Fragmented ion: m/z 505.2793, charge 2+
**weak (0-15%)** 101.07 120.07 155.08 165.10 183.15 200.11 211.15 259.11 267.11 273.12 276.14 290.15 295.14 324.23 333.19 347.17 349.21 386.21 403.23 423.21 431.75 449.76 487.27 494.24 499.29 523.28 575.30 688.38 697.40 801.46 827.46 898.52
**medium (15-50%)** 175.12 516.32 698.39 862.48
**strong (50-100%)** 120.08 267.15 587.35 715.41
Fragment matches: y1 = 175.12, y2 = 290.15, y3 = 403.23, y4 = 516.32, y5 = 587.35, y6 = 715.41, y7 = 862.48, y7^2+ = 431.75, b2 = 295.14, b3 = 423.21, b4 = 494.24, y2-NH3 = 273.12, y3-NH3 = 386.21, y4-NH3 = 499.29, y6-H2O = 697.40, y6-NH3 = 698.39, y6-H2O^2+ = 349.21, a2 = 267.15, internal QA = 200.11, internal FQ = 276.14, internal FQA = 347.17, Imm-Q = 101.07, Imm-F = 120.08
Leading candidate: FFQALLDR
Confidence in the match: high
Molecular formula: C48H72N12O12
Monoisotopic mass: 1008.5393 Da
Error: +4.7 ppm
Backbone bonds with an ion: 7 of 7
Protein: Formate dehydrogenase subunit beta (SAMN02745219_00997, A0A1M6DTW8)
Residues: 20-27
Measured neutral mass: 1008.544 Da
Specificity: one end was not made by the enzyme

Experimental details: Organism(s): Desulfofundulus sp. TPOSR. Sample conditions: strain: TPOSR (DSM 110707); genome: GCF_011393055.1; material: cells; treatment: lactate (20 mM) as electron donor; time: mid-exponential phase. The proteins underwent trypsin digestion. Precursors were fragmented using HCD; instrument: Orbitrap Exploris 480.